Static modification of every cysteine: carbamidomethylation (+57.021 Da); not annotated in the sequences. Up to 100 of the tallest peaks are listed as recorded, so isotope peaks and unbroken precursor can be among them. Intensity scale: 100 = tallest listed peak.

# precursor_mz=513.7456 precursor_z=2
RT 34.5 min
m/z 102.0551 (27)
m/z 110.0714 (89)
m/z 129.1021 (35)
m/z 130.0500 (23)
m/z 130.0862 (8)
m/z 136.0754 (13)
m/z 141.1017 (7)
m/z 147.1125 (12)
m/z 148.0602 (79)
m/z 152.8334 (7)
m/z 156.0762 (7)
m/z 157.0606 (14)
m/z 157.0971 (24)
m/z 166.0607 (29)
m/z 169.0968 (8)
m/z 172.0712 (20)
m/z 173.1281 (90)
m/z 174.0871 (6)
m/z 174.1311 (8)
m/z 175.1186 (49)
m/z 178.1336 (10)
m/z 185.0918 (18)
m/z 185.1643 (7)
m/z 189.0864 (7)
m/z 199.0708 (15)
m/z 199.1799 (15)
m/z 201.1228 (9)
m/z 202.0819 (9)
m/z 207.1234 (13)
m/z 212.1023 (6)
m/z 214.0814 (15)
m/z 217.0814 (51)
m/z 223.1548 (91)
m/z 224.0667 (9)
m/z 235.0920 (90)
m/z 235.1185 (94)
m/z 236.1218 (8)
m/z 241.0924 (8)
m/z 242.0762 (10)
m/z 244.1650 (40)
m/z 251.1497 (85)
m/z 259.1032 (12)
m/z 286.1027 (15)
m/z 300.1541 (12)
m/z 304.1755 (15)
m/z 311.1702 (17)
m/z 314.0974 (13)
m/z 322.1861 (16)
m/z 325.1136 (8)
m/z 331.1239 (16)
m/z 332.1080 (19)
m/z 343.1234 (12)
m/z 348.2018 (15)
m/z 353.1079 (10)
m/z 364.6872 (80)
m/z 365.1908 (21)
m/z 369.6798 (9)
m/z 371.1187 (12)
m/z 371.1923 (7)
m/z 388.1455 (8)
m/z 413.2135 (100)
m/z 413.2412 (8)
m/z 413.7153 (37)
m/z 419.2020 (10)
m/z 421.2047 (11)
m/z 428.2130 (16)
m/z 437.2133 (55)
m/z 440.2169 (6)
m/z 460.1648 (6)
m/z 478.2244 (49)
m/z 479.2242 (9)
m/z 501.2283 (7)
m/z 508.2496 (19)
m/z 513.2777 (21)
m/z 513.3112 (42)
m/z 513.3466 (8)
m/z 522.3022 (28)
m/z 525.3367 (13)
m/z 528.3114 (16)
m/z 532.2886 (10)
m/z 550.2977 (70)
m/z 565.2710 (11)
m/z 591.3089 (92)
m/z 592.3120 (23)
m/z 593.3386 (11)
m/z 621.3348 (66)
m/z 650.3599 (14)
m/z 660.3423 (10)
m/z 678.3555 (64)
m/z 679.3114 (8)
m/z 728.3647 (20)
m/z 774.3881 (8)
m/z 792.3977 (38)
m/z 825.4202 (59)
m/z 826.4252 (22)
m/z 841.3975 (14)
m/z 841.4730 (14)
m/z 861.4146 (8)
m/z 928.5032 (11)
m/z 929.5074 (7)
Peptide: HIADLAGNSE, secure
Mods: none
Elemental formula: C42H67N13O17
Calculated mass: 1025.4778 Da
Mass error: -1.1 ppm
Explained intensity: 44%
Bond coverage: 8 of 9
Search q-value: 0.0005
Organism: Homo sapiens
Measured neutral mass: 1025.477 Da
Cleavage: one end was not made by the enzyme
Annotation:
y1 +E 148.06
y2 +S 235.09
b2 +HI 251.15
b3 +A 322.19
b4 +D 437.21
b5 +L 550.30
b6 +A 621.33
b6^2 311.17
b7 +G 678.36
b8 +N 792.40
b9^2 +S 440.22
y1-H2O 130.05
y2-H2O 217.08
y3-H2O 331.12
y3-NH3 332.11
y4-H2O 388.15
y5-NH3 460.16
b3-H2O 304.18
b4-H2O 419.20
b5-H2O 532.29
b7-H2O 660.34
b8-H2O 774.39
b9-H2O 861.41
a2 223.15
a5 522.30
a6 593.34
a7 650.36
internal GN 172.07
internal NS-CO 174.09
internal NS 202.08
internal GNS-H2O 241.09
internal GNS 259.10
internal IAD 300.15
internal ADLA 371.19
internal IADL 413.24
imm E 102.06
imm H 110.07

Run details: The origin of the sample is Homo sapiens. Conditions of this sample: material: brain; extract: sarkosyl-insoluble fraction; clinical group: Parkinson's disease; method: label-free LC-MS/MS, Q Exactive Plus. The proteins were cleaved with trypsin. For these spectra the fragmentation method was HCD.